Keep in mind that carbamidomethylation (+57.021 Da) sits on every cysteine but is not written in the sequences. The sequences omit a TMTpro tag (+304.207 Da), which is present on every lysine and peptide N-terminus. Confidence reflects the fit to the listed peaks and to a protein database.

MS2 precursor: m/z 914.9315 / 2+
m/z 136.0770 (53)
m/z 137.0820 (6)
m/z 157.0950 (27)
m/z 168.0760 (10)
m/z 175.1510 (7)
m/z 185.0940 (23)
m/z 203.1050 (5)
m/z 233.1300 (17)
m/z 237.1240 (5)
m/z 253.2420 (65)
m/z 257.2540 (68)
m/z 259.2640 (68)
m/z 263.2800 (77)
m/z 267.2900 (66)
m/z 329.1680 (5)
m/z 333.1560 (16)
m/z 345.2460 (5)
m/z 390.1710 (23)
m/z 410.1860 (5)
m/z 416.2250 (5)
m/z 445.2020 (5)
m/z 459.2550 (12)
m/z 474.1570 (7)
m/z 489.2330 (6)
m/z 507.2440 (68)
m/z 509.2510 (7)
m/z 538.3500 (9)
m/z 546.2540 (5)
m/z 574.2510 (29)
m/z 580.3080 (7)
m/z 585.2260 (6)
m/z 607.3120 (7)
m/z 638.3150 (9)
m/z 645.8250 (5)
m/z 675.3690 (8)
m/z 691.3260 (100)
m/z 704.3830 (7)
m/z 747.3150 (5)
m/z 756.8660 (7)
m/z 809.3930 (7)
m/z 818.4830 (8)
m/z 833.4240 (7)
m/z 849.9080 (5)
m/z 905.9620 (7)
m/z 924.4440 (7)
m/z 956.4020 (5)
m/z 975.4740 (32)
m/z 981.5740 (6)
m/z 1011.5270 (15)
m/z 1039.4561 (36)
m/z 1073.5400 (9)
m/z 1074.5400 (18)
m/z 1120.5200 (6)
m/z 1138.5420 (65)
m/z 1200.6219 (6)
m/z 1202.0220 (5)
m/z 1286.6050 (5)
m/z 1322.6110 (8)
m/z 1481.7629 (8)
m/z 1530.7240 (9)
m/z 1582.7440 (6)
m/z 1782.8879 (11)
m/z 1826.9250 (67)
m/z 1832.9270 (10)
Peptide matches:
1. M(+15.99)DATANDVPSPYEV - 99%
Mods: oxidation on M1 | Elemental formula: C72[13C]7H122N16[15N]2O29S | Calculated mass: 1827.8521 Da | Bond coverage: 7 of 13 | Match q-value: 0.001 | Termini: one end was not made by the enzyme | Stretches of unproven order: M1-A3, T4-N6, P9-S10, E13-V14
Annotated peaks: imm. Y at 136.0770, imm. Y 13C at 137.0820, y(3) at 410.1860, y(4)-H2O at 489.2330, y(4) at 507.2440, internal PSPYE at 574.2510, b(3) at 638.3150, y(6) at 691.3260, b(6) at 924.4440, b(7)-CH4SO at 975.4740, b(7) at 1039.4561, b(8)-CH4SO at 1074.5400, b(8)-H2O at 1120.5200, b(8) at 1138.5420, b(10) at 1322.6110, b(12) at 1582.7440

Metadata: The sample originates from Cricetulus griseus. Recorded for this sample: run type: fraction series; strain: CHO-K1 GS; material: cells; extract: tryptic peptides, high pH reversed-phase fraction; fraction: fraction 1. The protease here was trypsin. Mass spectrometer: timsTOF Pro.